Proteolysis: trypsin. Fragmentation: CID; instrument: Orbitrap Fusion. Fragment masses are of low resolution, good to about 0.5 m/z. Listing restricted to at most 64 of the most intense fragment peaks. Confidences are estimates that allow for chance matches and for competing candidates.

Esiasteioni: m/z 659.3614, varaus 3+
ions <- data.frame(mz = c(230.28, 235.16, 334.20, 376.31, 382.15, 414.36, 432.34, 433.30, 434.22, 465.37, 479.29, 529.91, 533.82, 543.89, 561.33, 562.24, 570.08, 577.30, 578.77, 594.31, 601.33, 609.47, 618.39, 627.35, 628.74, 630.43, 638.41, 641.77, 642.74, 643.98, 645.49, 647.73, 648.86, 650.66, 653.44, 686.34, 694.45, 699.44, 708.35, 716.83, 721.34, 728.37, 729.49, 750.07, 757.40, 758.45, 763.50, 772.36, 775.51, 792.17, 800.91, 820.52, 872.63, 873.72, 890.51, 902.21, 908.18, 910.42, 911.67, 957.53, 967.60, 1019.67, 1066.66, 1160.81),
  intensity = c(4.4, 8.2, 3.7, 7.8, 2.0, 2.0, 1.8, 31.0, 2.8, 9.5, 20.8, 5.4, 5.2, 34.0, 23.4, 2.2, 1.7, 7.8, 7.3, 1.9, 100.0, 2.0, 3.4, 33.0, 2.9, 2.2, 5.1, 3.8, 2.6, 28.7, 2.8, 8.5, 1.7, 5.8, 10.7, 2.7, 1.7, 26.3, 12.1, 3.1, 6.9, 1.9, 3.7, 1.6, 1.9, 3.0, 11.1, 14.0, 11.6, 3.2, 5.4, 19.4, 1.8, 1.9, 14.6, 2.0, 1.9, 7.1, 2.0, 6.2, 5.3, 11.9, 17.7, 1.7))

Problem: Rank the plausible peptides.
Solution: {"(tmt)-AIFC(cam)VHEDITQGK(tmt)": "high"}

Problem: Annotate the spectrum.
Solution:
601.33	b8^2
543.89	b7^2
433.30	y2
699.44	b10-18^2 or y10-18^2
561.33	y3 or b3
479.29	b6^2
820.52	b5
890.51	y6
772.36	b11^2
708.35	y10^2 or b10^2
1019.67	y7
775.51	y5
763.50	b11-18^2
653.44	precursor-18^3
376.31	y1
578.77	y8^2
721.34	b4
957.53	b6
800.91	b12^2
758.45	y5-17
434.22	y2 isotope
414.36	b2